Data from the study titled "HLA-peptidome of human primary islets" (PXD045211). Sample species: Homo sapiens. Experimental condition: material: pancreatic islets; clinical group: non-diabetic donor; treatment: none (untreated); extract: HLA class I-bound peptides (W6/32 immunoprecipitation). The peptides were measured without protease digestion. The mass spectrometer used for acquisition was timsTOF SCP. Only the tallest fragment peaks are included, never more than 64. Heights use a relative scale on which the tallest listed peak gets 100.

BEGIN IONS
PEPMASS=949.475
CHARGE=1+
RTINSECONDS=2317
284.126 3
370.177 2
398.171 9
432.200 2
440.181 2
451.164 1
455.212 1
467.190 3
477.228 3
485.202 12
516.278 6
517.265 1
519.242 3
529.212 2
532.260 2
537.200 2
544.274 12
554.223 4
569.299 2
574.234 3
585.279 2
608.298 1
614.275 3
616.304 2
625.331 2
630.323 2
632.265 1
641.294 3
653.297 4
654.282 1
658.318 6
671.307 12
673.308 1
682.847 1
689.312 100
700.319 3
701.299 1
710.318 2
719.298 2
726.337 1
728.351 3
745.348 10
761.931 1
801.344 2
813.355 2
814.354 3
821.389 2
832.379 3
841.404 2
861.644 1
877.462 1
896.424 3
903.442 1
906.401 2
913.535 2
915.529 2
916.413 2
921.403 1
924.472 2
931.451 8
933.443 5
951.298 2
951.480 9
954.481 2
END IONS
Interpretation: FLPDANSSV (prob. 99%)
Elemental formula: C42H64N10O15 | Theoretical neutral mass: 948.4553 Da | Share of listed intensity explained: 59% | Bond coverage: 6 of 8 | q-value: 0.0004 | Protein match: Paired amphipathic helix protein Sin3a (SIN3A, Q96ST3) | Protein's organism: Homo sapiens | Order not shown by the fragments: F1-L2, P3-D4
Fragment ions: 689.312 is y7+ | 544.274 is b5+ | 485.202 is int. PDANS | 745.348 is b7+ | 398.171 is int. PDAN | 931.451 is parent-H2O+ | 516.278 is a5+ | 658.318 is b6+ | 477.228 is y5+ | 641.294 is b6-NH3+ | 284.126 is int. PDA | 832.379 is b8+ | 630.323 is a6+